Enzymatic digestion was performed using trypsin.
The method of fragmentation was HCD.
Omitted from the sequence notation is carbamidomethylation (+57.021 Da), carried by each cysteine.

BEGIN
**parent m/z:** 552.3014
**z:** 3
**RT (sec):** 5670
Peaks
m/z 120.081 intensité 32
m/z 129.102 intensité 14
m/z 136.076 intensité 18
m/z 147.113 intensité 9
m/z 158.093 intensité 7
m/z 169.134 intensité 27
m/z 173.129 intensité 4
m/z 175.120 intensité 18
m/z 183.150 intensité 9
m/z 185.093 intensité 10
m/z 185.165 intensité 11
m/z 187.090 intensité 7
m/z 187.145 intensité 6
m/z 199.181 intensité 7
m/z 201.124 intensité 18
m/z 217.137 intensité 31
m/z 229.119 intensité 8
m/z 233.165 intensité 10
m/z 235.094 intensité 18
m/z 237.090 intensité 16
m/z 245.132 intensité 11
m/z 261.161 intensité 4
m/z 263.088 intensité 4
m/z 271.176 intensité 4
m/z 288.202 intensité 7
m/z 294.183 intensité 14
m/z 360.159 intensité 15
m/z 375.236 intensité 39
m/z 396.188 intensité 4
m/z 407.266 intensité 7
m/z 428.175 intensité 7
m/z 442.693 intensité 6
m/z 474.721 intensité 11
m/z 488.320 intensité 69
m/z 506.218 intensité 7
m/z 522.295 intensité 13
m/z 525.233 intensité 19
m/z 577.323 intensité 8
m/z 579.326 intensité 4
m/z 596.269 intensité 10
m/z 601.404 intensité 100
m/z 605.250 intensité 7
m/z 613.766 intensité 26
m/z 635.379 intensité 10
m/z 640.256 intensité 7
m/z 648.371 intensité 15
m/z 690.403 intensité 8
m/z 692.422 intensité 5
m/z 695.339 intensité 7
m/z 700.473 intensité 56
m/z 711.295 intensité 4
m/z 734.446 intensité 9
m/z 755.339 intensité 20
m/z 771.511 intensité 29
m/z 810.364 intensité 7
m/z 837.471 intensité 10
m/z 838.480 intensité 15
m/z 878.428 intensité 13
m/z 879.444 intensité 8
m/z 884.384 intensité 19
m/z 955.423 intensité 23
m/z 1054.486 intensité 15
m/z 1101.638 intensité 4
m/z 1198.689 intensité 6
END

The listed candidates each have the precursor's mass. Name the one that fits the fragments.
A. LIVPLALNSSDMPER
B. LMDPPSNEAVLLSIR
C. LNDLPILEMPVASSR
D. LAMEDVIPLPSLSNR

LMDPPSNEAVLLSIR (B). Matched ions (b and y): 1 for A, 16 for B, 1 for C and 1 for D.

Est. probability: 99%
Fragment assignments: [(158.09, "y1-NH3"), (173.13, "internal-LS-CO"), (175.12, "y1"), (185.09, "internal-PS"), (201.12, "internal-LS"), (217.14, "a2"), (245.13, "b2"), (271.18, "y2-NH3"), (288.20, "y2"), (360.16, "b3"), (375.24, "y3"), (396.19, "internal-PPSN"), (428.18, "internal-PSNE"), (488.32, "y4"), (525.23, "internal-PPSNE"), (596.27, "internal-PPSNEA"), (601.40, "y5"), (648.37, "y12 2+"), (700.47, "y6"), (755.34, "b7"), (771.51, "y7"), (884.38, "b8"), (955.42, "b9"), (1054.49, "b10"), (1101.64, "y10"), (1198.69, "y11")]